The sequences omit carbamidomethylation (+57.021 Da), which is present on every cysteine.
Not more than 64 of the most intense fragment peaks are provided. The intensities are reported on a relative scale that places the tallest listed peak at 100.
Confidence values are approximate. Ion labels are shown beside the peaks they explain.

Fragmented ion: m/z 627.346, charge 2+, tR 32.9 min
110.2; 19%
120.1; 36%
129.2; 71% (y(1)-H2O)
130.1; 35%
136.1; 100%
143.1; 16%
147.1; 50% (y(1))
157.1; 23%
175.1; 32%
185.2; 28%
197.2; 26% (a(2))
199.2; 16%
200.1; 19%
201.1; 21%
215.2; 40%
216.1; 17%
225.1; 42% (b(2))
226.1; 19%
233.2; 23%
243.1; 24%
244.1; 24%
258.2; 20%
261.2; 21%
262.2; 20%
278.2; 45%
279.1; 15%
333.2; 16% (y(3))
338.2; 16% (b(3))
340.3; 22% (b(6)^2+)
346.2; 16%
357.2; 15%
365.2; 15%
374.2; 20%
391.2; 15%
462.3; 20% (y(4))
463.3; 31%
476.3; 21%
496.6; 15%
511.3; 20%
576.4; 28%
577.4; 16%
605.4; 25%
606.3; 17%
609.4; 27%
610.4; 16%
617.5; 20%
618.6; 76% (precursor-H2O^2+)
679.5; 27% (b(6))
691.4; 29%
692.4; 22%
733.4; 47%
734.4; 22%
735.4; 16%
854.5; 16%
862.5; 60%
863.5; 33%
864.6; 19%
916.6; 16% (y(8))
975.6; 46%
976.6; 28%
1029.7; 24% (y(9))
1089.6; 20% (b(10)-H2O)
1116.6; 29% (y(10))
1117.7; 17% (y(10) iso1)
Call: HSLNNLIESVK - 0.99
PTMs: none
Elemental formula: C54H92N16O18
Calculated mass: 1252.6776 Da
Matched intensity: 27%
Bond coverage: 7 of 10
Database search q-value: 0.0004
Protein match: 60S ribosomal protein L7a (A0A913YCB9)
Protein positions: 236-246
Precursor neutral mass: 1252.677 Da
Stretches of unproven order: N4-L6, S9-V10

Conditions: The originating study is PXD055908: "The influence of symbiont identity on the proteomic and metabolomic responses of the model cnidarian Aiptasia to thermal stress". Taxonomy: Exaiptasia diaphana. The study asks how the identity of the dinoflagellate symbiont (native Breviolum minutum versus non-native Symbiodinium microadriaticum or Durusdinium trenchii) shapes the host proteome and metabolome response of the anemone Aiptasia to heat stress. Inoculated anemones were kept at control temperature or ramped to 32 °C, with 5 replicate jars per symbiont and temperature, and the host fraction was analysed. Sample conditions: material: host tissue fraction (symbionts removed). Proteins were digested with trypsin. For these measurements the instrument was Orbitrap Fusion Lumos and fragmentation was done by HCD. The fragment scans are low resolution (about ±0.5 m/z).